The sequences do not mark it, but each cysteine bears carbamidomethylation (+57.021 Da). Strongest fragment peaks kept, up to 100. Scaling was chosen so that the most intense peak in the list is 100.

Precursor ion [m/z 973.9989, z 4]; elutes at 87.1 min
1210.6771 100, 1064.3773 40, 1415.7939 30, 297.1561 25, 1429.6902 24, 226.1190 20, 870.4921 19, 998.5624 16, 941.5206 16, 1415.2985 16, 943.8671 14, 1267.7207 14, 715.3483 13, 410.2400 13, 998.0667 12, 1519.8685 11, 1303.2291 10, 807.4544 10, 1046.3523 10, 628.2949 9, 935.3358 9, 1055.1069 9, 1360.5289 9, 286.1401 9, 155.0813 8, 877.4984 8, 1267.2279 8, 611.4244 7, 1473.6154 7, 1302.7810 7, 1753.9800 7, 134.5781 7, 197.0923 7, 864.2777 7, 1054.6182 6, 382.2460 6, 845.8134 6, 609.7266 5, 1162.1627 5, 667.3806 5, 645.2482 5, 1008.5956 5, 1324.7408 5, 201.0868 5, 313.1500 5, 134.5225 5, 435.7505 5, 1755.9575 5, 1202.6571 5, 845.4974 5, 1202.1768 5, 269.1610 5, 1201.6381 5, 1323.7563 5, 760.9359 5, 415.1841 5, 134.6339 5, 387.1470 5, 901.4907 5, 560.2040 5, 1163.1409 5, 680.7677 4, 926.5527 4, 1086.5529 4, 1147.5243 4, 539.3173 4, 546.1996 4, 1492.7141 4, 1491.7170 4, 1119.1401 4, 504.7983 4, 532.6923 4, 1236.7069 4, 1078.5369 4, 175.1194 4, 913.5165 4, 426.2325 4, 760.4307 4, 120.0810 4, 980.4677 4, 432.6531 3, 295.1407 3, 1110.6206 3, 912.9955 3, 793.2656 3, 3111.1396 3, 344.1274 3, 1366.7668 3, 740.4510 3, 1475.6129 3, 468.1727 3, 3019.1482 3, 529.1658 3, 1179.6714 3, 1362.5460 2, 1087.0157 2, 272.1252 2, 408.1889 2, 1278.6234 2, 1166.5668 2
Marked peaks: 1210.6771: y23 2+; 1064.3773: b10; 1415.7939: y28 2+ isotope; 297.1561: int(PGAA); 226.1190: int(PGA); 998.5624: y19 2+ isotope; 941.5206: y18 2+; 1415.2985: y28 2+; 943.8671: y28 3+; 1267.7207: y24 2+ isotope; 410.2400: int(PGAAL); 998.0667: y19 2+; 1519.8685: y14; 807.4544: y23 3+; 935.3358: b9; 1360.5289: b14; 155.0813: int(PG); 877.4984: y16 2+; 1267.2279: y24 2+; 611.4244: y5; 1473.6154: b15; 1753.9800: y16; 1054.6182: y20 2+; 1162.1627: y22 2+; 1008.5956: y8-NH3; 201.0868: int(AE); 313.1500: int(PSQ); 1202.1768: y23-NH3 2+; 1323.7563: y12; 760.9359: y14 2+ isotope; 926.5527: y7; 539.3173: int(PSQLL); 546.1996: b5; 504.7983: y8-NH3 2+; 1236.7069: y11; 175.1194: y1; 426.2325: int(LPSQ); 760.4307: y14 2+; 295.1407: int(PSQ-H2O); 793.2656: b7; 1366.7668: y27 2+; 529.1658: b5-NH3; 272.1252: int(AAE)
What it could be:
  QECGASCAAEPGAALPSQLLGAPHPVSGPGVWEPLLLR	0.99
PTMs: only the fixed ones
Elemental formula: C171H270N48O52S2
Precursor error: +6.8 ppm
Bond coverage: 18 of 37
From protein: Prolyl 3-hydroxylase 3 (P3h3, Q8CG70)
Position in protein: 77-114
Species: Mus musculus
Observed mass: 3891.966 Da
Residues the ladder does not order: Q1-A5, S6-C7, G12-A14, S17-Q18, G21-A22, P23-H24, P25-V26, G28-V31, W32-E33, P34-L37

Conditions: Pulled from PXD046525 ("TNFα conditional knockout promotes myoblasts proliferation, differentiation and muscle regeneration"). The sample material stems from Mus musculus. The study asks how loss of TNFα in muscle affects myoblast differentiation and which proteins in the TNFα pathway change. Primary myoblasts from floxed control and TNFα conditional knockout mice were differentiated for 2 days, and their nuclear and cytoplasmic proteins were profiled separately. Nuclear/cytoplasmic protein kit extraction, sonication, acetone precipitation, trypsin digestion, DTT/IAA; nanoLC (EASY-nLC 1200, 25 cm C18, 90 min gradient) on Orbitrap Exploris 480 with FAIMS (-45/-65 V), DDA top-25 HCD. Sample conditions: material: primary myoblasts; genotype: floxed control (Tnf flox); time: 2 days differentiation; extract: cytoplasmic protein fraction. Enzyme used for proteolysis: trypsin. Spectra were recorded on Orbitrap Exploris 480 using HCD fragmentation.